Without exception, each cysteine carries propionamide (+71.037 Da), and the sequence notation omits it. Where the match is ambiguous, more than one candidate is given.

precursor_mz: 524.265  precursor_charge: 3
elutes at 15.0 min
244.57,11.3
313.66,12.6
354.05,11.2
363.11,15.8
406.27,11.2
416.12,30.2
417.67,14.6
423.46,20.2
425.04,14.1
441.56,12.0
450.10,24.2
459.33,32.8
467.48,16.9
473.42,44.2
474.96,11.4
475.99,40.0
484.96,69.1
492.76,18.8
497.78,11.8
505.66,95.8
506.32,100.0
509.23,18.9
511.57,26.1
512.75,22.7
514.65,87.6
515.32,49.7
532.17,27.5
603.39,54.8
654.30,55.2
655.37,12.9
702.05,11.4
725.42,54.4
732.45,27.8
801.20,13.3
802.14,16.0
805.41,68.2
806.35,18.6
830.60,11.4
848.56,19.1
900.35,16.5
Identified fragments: 532.17 -> y(5), 603.39 -> y(6) +A, 732.45 -> y(7) +E, 459.33 -> y(9)++ +AN, 509.23 -> y(10)++ +V, 654.30 -> b(6), 725.42 -> b(7) +A, 363.11 -> b(7)++, 484.96 -> b(9)++ +NE, 475.99 -> b(9)-H2O++, 655.37 -> b(6) 13C
Best candidate: ATREPVANEADNGVK [0.99]
Mods: none
Molecular formula: C64H107N21O25
Intensity explained: 33%
Bonds covered: 6 of 14
Source protein: Peptidyl-prolyl cis-trans isomerase (Defa_26560, A0ABQ0EBI6)
Residues: 68-82
Taxon: Desulfovibrio falkowii
Measured neutral mass: 1569.773 Da

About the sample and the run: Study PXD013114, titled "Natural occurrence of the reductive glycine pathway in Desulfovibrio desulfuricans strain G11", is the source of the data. The sample derives from Desulfovibrio falkowii. Sample conditions: strain: G11 (DSM 7057); material: cells; medium: heterotrophic (acetate/H2/CO2/sulphate); time: late exponential phase. Protease: trypsin. Spectra from LTQ Orbitrap, fragmentation method CID. The fragment scans are low resolution (about ±0.5 m/z).